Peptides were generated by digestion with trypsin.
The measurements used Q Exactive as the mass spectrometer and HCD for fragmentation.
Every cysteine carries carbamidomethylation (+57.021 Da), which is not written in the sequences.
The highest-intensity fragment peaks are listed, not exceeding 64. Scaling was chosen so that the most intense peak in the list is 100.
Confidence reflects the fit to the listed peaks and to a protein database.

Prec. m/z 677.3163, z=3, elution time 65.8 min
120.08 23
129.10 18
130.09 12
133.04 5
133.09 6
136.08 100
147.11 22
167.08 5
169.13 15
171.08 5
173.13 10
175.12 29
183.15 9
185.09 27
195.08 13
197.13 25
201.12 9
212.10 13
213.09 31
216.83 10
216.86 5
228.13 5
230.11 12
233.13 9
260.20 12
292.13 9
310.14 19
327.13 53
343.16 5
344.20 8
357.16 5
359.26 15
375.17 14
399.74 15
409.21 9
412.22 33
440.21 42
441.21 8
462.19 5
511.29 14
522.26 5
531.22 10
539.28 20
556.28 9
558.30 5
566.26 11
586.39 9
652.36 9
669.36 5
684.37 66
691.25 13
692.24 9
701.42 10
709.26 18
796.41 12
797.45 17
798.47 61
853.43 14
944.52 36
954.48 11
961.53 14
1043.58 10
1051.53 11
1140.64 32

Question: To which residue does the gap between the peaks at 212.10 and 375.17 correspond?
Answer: gap=163.07; residue=tyrosine (Y); residue mass=163.06

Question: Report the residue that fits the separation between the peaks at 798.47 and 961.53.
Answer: Gap of 163.06 observed, consistent with residue mass 163.06 for tyrosine (Y).

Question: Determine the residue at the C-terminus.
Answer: That is lysine (K).

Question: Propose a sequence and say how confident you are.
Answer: NPYSSCMTQYPDNIVLK (confident, 99%)

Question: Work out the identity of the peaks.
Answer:
  129.10 y(1)-H2O
  130.09 y(1)-NH3
  133.04 immonium C(cam)
  136.08 immonium Y
  147.11 y(1)
  195.08 b(2)-NH3
  212.10 b(2)
  260.20 y(2)
  327.13 internal PDN
  343.16 internal DNI
  357.16 b(3)-H2O
  359.26 y(3)
  375.17 b(3)
  399.74 y(7)²⁺
  440.21 internal PDNI
  531.22 b(5)-H2O
  539.28 internal PDNIV
  586.39 y(5)
  652.36 internal PDNIVL
  691.25 b(6)-H2O
  692.24 b(6)-NH3
  701.42 y(6)
  709.26 b(6)
  798.47 y(7)
  944.52 y(8)-NH3
  961.53 y(8)

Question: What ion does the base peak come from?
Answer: The ion observed at m/z 136.08 is immonium Y. It represents the immonium ion of tyrosine.